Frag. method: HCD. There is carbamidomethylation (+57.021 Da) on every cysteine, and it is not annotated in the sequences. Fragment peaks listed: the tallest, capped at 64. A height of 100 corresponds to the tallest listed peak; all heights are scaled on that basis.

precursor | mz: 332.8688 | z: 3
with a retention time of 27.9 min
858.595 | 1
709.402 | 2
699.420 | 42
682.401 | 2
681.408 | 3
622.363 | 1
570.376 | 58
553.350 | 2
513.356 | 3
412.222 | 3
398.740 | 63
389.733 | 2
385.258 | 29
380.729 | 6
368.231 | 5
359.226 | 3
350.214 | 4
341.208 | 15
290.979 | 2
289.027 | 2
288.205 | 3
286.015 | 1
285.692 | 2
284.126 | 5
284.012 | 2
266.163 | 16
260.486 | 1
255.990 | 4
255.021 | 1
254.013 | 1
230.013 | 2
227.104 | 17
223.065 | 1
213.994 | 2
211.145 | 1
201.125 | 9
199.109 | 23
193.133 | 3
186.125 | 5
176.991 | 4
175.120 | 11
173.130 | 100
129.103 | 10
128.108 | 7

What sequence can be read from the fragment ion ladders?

Precursor m/z = 332.8688, charge = 3+, neutral mass = 995.585 Da.

Start at 19.018 (water plus a proton) and follow the y series from the C-terminus:
y1 175.120: +156.102 = R
y2 288.205: +113.085 = L/I
y3 385.258: +97.053 = P
y4 513.356: +128.098 = K
y5 570.376: +57.020 = G
y6 699.420: +129.044 = E
Step from the final y ion to the whole peptide (MH+): 297.17 = an unassigned stretch

Combined: [297.17]EGKPLR. These steps give only the mass of each gap. L stands for leucine or isoleucine, which have the same mass.

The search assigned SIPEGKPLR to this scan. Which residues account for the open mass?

297.17 Da is SIP, whose residues add up to 297.169.
Its calculated mass is 995.576 Da, and the precursor gives 995.585.

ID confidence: 99%
Ion assignments: 175.12 y1 +R; 288.21 y2 +L; 385.26 y3 +P; 193.13 y3^2+; 513.36 y4 +K; 570.38 y5 +G; 285.69 y5^2+; 699.42 y6 +E; 350.21 y6^2+; 398.74 y7^2+ +P; 266.16 y7^3+; 201.13 b2 +SI; 368.23 y3-NH3; 553.35 y5-NH3; 681.41 y6-H2O; 341.21 y6-H2O^2+; 389.73 y7-H2O^2+; 173.13 a2; 186.13 internal-GK; 199.11 internal-PE-CO; 211.15 internal-IP; 227.10 internal-PE; 284.13 internal-PEG; 412.22 internal-PEGK; 622.36 internal-PEGKPL